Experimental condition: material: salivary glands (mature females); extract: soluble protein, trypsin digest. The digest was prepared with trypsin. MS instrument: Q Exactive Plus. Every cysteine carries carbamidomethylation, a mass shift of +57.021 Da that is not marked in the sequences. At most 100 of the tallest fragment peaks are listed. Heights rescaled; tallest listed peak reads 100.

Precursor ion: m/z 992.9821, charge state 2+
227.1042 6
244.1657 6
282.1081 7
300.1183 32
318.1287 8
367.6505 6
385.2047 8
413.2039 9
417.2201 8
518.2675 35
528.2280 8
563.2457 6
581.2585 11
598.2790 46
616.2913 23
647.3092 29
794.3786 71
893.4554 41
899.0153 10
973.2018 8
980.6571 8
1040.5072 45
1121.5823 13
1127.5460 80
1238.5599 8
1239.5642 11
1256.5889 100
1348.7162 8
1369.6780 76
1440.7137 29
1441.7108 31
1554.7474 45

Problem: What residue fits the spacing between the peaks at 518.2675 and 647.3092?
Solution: gap=129.0417; residue=glutamate (E); residue mass=129.0426

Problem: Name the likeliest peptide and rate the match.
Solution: ESTLNALESFVFETQNR (prob. 0.99)

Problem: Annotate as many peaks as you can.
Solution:
b3-H2O	300.12
b3	318.13
b4-H2O	413.20
y3	417.22
y4	518.27
b5-NH3	528.23
b6-H2O	598.28
b6	616.29
y5	647.31
y6	794.38
y8	1040.51
y9	1127.55
y10-NH3	1239.56
y10	1256.59
y11	1369.68
y12	1440.71
y12 isotope	1441.71
y13	1554.75

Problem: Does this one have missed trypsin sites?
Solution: Count: 0.

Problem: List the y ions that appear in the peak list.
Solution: y3, y4, y5, y6, y8, y9, y10, y11, y12 and y13.

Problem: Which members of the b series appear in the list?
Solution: b3 and b6.